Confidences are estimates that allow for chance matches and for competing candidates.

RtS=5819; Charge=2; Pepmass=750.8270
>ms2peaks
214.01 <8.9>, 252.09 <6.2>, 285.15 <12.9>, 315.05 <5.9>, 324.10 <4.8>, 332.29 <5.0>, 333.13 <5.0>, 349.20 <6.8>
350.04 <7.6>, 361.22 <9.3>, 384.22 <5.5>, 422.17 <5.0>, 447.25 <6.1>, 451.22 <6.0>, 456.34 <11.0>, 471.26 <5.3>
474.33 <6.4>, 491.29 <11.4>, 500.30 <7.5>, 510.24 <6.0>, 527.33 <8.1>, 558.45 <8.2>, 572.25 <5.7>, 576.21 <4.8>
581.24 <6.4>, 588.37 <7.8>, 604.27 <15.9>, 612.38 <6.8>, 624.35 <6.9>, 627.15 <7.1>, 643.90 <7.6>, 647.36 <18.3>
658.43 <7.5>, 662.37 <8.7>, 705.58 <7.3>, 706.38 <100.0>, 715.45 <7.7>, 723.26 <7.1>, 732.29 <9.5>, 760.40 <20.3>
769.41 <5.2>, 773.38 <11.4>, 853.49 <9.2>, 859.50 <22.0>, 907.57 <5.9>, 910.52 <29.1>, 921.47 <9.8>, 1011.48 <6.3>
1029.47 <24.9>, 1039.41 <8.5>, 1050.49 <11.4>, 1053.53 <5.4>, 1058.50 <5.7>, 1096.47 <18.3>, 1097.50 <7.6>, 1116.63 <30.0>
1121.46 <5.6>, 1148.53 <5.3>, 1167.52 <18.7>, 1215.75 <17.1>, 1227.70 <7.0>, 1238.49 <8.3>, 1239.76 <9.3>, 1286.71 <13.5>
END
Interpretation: C[+57.0215]LEM[+15.9949]FDEVAENK [0.60]
Assigned peaks:
1227.70: y10

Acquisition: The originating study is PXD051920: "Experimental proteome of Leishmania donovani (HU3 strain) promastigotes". Derived from Leishmania donovani. Deep proteome profiling of Leishmania donovani HU3 promastigotes used for proteogenomic re-annotation of the genome, including new protein-coding genes, N-terminal extensions and post-translational modifications. A single cultured sample was digested by different procedures (S-Trap or in-gel, trypsin or chymotrypsin) and analysed by LC-MS/MS; there are no experimental groups. Proteolytic enzyme: trypsin. Instrument of acquisition: LTQ Orbitrap Velos. Low-resolution MS/MS; allow 0.5 m/z on fragment masses.